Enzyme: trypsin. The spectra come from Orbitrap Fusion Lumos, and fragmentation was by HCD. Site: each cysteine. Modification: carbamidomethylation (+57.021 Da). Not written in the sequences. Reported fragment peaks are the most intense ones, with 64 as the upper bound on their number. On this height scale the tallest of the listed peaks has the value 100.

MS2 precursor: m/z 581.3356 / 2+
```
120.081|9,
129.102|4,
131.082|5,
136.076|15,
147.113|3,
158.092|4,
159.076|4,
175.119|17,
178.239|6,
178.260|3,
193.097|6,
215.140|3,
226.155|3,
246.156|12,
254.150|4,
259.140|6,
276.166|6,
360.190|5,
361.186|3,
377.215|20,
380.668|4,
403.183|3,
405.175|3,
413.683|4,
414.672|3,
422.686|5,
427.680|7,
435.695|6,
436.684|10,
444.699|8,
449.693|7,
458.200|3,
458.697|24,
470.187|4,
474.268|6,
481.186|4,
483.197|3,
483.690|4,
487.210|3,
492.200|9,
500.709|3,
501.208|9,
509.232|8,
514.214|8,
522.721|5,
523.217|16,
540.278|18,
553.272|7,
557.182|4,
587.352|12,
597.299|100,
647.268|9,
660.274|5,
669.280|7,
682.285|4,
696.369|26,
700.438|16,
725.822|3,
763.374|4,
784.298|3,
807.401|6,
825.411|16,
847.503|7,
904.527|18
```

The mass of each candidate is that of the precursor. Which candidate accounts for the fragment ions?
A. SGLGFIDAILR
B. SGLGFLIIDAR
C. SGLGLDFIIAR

Choice B, SGLGFLIIDAR. Matched b and y ions: 5 for A, 8 for B and 4 for C.

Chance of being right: 99%
Matched peaks: 120.081 is immonium F, 158.092 is y1-NH3, 175.119 is y1, 246.156 is y2, 361.186 is y3, 474.268 is y4, 587.352 is y5, 700.438 is y6, 847.503 is y7, 904.527 is y8